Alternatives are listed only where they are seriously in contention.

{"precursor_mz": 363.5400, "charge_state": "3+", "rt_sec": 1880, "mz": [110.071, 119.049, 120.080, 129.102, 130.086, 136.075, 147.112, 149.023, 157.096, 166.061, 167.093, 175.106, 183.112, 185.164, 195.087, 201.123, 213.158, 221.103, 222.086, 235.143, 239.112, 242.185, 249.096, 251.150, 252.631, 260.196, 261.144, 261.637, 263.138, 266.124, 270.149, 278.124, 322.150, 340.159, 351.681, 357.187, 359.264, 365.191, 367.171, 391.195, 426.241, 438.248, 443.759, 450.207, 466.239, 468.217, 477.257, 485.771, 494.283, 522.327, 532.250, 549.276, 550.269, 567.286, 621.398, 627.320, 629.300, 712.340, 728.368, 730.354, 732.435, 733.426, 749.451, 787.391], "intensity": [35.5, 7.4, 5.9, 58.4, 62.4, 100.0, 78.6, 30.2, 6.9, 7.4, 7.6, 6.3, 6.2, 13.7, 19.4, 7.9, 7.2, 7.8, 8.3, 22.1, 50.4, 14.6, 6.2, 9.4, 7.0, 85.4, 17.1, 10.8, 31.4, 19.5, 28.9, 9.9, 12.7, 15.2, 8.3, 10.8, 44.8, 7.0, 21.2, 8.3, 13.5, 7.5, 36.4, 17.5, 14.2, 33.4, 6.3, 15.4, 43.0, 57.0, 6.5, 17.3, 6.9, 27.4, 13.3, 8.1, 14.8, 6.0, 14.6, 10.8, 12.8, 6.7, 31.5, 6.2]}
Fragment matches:
immonium H 110.07
y1-H2O 129.10
y1-NH3 130.09
immonium Y 136.08
y1 147.11
a2 175.11
int. VL-CO 185.16
int. VL 213.16
int. TH-H2O 221.10
int. VY-CO 235.14
int. TH 239.11
y2-H2O 242.19
y2 260.20
int. VY 263.14
int. HQ 266.12
b3-H2O 322.15
b3 340.16
y3 359.26
int. HQV 365.19
int. THQ 367.17
int. QVY 391.20
y7^2+ 443.76
b4-H2O 450.21
int. THQV 466.24
b4 468.22
y8-NH3^2+ 485.77
y8^2+ 494.28
y4 522.33
b5-H2O 549.28
b5 567.29
y5 621.40
b6-H2O 712.34
b6 730.35
y6 749.45
Candidates, best first:
#1 TTHQVYVLK (confidence 0.99)
Mods: none; Elemental formula: C50H81N13O14; Calculated monoisotopic mass: 1087.6026 Da; Mass error: -4.1 ppm; Backbone bonds with an ion: 8 of 8; Source protein: Carboxy-terminal domain RNA polymerase II polypeptide A small phosphatase 2 (CTDSP2, O14595); Residues: 134-142; Organism: Homo sapiens; Precursor neutral mass: 1087.598 Da

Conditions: In terms of species, the sample is from Homo sapiens. Ion dissociation was performed by HCD.